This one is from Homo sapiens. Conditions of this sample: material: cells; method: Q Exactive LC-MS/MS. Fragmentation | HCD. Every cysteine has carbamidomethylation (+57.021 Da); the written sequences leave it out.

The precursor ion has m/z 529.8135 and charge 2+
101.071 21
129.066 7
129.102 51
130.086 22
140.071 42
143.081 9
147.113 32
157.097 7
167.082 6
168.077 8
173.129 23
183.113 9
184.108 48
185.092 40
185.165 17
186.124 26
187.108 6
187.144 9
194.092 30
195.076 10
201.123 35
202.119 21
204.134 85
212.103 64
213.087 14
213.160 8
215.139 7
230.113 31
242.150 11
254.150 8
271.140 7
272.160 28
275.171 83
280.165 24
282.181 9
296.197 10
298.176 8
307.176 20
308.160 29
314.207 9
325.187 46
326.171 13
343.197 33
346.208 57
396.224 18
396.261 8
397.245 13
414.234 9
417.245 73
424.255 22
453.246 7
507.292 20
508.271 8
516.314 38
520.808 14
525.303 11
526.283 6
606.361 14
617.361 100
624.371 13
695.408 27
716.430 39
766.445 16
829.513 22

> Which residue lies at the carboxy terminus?
Lysine (K).

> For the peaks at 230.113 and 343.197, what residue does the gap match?
For a gap of 113.084, the match is leucine or isoleucine (L/I), with residue mass 113.084.

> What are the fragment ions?
147.113 is y1 +K, 204.134 is y2 +G, 275.171 is y3 +A, 346.208 is y4 +A, 417.245 is y5 +A, 516.314 is y6 +V, 617.361 is y7 +T, 716.430 is y8 +V, 829.513 is y9 +L, 230.113 is b2 +QT, 343.197 is b3 +L, 129.102 is y1-H2O, 130.086 is y1-NH3, 186.124 is y2-H2O, 187.108 is y2-NH3, 212.103 is b2-H2O, 213.087 is b2-NH3, 325.187 is b3-H2O, 326.171 is b3-NH3, 424.255 is b4-H2O, 525.303 is b5-H2O, 526.283 is b5-NH3, 624.371 is b6-H2O, 695.408 is b7-H2O, 766.445 is b8-H2O, 101.071 is a1, 202.119 is a2, 520.808 is precursor-H2O 2+, 129.066 is internal-AG, 143.081 is internal-AA, 173.129 is internal-VT-CO, 183.113 is internal-VT-H2O, 185.165 is internal-LV-CO, 187.144 is internal-TL-CO, 201.123 is internal-VT, 213.160 is internal-LV, 215.139 is internal-TL, 242.150 is internal-VAA, 254.150 is internal-TVA-H2O, 271.140 is internal-AAAG, 272.160 is internal-TVA, 296.197 is internal-TLV-H2O, 314.207 is internal-TLV

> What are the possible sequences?
QTLVTVAAAGK
Estimated confidence: 99%

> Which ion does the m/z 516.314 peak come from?
m/z 516.314 is due to y6, that is, the last 6 residues (VAAAGK), charge 1+.